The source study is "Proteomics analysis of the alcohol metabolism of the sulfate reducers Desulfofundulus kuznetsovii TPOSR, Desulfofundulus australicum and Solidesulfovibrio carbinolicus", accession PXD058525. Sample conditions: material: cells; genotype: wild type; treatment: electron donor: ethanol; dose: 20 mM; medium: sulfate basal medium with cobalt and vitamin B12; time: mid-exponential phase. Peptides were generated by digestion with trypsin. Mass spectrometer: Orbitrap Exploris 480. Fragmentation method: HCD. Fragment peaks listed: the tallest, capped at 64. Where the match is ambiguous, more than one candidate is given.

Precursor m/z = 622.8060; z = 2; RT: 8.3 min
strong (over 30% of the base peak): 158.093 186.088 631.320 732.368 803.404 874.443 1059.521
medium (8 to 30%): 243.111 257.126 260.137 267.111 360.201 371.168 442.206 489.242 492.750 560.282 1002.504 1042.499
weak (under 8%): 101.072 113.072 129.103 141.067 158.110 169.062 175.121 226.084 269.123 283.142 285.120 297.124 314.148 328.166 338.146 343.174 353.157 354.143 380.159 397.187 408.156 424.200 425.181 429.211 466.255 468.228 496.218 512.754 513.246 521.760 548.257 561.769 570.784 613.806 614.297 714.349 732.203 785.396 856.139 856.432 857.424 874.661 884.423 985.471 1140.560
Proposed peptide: NAGQAATAAENAR
How sure: high
Modifications: none
Error: +5.6 ppm
Explained intensity: 86%
Bonds covered: 10 of 12
Protein match: Methyl-accepting chemotaxis protein (C3Y92_15340, A0A4P6HSY1)
Measured neutral mass: 1243.597 Da
Order taken from the database: N1-A2, N11-A12
Identified fragments: 874.443 -> y9; 803.404 -> y8; 732.368 -> y7; 186.088 -> b2; 1059.521 -> y11; 158.093 -> a2; 631.320 -> y6; 560.282 -> y5; 1002.504 -> y10; 257.126 -> internal-AGQ; 371.168 -> b4; 442.206 -> b5; 489.242 -> y4; 243.111 -> b3; 1042.499 -> y11-NH3; 492.750 -> y10-H2O^2; 360.201 -> y3; 354.143 -> b4-NH3; 101.072 -> immonium Q; 856.432 -> y9-H2O; 169.062 -> b2-NH3; 328.166 -> internal-AGQA; 175.121 -> y1; 785.396 -> y8-H2O; 226.084 -> b3-NH3; 613.806 -> parent-H2O^2; 425.181 -> b5-NH3; 513.246 -> b6; 343.174 -> y3-NH3; 496.218 -> b6-NH3; 985.471 -> y10-NH3; 614.297 -> b7; 714.349 -> y7-H2O; 857.424 -> y9-NH3; 353.157 -> b4-H2O; 429.211 -> y9-NH3^2; 424.200 -> b5-H2O